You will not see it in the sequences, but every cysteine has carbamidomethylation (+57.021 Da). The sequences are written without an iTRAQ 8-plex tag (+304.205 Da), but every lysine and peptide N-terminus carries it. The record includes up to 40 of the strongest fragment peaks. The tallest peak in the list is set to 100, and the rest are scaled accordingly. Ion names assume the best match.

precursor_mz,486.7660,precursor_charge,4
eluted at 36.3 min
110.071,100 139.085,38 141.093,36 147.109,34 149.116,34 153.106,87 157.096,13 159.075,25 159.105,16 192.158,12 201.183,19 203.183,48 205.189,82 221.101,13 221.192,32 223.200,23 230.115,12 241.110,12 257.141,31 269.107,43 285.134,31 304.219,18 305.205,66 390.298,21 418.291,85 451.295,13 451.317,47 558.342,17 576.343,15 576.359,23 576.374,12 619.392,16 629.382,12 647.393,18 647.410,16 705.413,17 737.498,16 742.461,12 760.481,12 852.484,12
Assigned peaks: 451.317 is y1, 418.291 is b1, 576.359 is b3, 647.410 is b4, 760.481 is b5, 705.413 is y4-CH4SO, 852.484 is y5-CH4SO, 558.342 is b3-H2O, 629.382 is b4-H2O, 742.461 is b5-H2O, 390.298 is a1, 110.071 is immonium H
Proposed peptides:
* LTGAIMHFGNM[Oxidation]K: favoured, 65%
* LTGAIM[Oxidation]HFGNMK: outside chance, 25%
Observed mass: 1943.035 Da

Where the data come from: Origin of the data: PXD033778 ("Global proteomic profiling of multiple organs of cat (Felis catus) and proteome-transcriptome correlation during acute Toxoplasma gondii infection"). Organism: Felis catus. Conditions of this sample: time: 7 days post-infection. enzyme=trypsin. The instrument was TripleTOF 5600.